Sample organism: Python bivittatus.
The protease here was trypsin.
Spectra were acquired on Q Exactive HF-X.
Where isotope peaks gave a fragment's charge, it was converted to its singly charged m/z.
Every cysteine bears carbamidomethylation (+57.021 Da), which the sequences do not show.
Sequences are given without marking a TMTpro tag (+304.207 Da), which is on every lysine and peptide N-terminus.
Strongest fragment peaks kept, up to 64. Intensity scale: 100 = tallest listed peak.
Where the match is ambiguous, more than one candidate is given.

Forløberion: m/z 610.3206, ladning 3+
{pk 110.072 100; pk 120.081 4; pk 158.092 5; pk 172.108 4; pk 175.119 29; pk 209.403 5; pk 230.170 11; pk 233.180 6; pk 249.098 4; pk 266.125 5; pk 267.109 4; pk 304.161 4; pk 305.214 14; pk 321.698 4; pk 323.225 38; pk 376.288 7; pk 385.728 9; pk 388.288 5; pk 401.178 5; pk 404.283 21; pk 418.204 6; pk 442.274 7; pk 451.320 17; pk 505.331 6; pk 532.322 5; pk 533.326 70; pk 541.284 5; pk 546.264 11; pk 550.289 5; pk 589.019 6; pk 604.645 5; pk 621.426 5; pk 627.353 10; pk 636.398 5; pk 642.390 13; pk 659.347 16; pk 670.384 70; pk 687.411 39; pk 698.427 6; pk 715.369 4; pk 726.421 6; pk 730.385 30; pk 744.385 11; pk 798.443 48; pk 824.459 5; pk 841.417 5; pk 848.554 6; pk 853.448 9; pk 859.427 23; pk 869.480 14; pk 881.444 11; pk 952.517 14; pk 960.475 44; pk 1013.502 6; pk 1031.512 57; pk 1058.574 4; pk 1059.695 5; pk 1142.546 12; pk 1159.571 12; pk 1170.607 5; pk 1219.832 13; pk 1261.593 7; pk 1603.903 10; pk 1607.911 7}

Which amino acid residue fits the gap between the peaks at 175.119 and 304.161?
The gap equals 129.042 and corresponds to glutamate (E), which has a residue mass of 129.043.

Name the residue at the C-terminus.
R, arginine.

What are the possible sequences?
VEHQATEALQNER (99%)

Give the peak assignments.
m/z 110.072: imm. H
m/z 670.384: b3
m/z 533.326: b2
m/z 1031.512: y9
m/z 798.443: b4
m/z 960.475: y8
m/z 730.385: y6
m/z 175.119: y1
m/z 859.427: y7
m/z 404.283: b1
m/z 659.347: y5
m/z 305.214: whole tag
m/z 952.517: b6-H2O
m/z 869.480: b5
m/z 642.390: a3
m/z 1159.571: y10
m/z 1142.546: y10-NH3
m/z 546.264: y4
m/z 376.288: a1
m/z 418.204: y3
m/z 505.331: a2
m/z 1013.502: y9-H2O
m/z 604.645: p-NH3^3+
m/z 550.289: b7^2+
m/z 1170.607: b8
m/z 158.092: y1-NH3
m/z 841.417: y7-H2O
m/z 266.125: int. HQ
m/z 401.178: y3-NH3
m/z 541.284: b7-H2O^2+
m/z 249.098: int. EH-H2O
m/z 304.161: y2
m/z 267.109: int. EH